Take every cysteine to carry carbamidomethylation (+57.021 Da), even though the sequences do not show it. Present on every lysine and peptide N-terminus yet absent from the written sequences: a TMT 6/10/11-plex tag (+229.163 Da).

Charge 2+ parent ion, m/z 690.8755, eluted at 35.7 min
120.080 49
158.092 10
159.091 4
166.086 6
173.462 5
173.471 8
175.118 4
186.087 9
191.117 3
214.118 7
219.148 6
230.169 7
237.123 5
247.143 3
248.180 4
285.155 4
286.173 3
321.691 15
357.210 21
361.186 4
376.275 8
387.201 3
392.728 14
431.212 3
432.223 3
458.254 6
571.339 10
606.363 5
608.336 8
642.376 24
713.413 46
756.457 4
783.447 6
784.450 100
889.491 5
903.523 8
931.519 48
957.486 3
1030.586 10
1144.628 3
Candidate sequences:
1. NNLAAAFVNAF (high)
Mods: only the fixed ones; Formula: C61[13C]4H98N15[15N]O17; Precursor error: -2.6 ppm; Backbone bonds with an ion: 9 of 10; Taxon: Chaetomium thermophilum; Specificity: one end was not made by the enzyme; Order not fixed by the main ion series: N1-N2
Assigned peaks: 120.080 [Imm-F], 158.092 [internal NA-CO], 166.086 [y1], 186.087 [internal NA], 214.118 [internal VN], 219.148 [internal FV-CO], 230.169 [tag ion], 237.123 [y2], 247.143 [internal FV], 285.155 [internal VNA], 361.186 [internal FVN], 432.223 [y4-H2O], 458.254 [b2], 571.339 [b3], 642.376 [b4], 713.413 [b5], 756.457 [a6], 784.450 [b6], 903.523 [a7], 931.519 [b7], 1030.586 [b8], 1144.628 [b9]

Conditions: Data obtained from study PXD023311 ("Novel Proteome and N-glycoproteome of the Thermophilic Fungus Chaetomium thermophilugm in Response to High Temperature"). Species sampled: Thermochaetoides thermophila. The sample: strain: CGMCC 3.17990; material: mycelium; medium: CCM medium; time: 3 days growth; temperature: 30, 50 and 55 °C mixed in one TMT set; fraction: 3. Proteins were digested with trypsin. Acquisition details: instrument Q Exactive Plus, fragmentation HCD.